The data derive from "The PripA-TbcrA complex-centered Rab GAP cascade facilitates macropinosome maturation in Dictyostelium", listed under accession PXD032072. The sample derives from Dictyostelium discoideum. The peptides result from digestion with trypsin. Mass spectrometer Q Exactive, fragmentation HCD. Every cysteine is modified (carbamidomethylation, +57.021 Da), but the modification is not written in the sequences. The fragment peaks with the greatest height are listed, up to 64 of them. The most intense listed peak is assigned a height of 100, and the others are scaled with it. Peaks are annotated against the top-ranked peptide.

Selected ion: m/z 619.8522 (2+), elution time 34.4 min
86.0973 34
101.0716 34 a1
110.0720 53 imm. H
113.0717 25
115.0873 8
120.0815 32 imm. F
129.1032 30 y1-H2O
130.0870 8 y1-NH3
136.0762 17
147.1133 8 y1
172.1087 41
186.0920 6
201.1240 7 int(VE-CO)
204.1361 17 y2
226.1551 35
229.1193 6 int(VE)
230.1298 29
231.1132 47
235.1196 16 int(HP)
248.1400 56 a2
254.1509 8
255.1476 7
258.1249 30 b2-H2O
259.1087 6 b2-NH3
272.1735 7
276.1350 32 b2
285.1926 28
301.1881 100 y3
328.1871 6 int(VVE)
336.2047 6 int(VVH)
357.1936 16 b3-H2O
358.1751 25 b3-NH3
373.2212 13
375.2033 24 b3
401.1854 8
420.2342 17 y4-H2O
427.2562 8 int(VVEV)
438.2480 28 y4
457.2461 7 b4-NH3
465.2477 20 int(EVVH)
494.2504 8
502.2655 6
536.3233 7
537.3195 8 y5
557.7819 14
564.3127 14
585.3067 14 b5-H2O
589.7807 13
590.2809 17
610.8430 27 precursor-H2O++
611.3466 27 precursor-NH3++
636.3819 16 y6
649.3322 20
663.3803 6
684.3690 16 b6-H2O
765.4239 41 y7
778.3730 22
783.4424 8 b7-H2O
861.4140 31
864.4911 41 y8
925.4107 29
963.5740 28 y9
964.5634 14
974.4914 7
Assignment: QFVVEVVHPGK
Assignment confidence: 99%
Modifications: none | Monoisotopic mass: 1237.6819 Da | Share of listed intensity explained: 61% | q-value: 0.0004 | Organism: Dictyostelium discoideum | Residues the ladder does not order: Q1-F2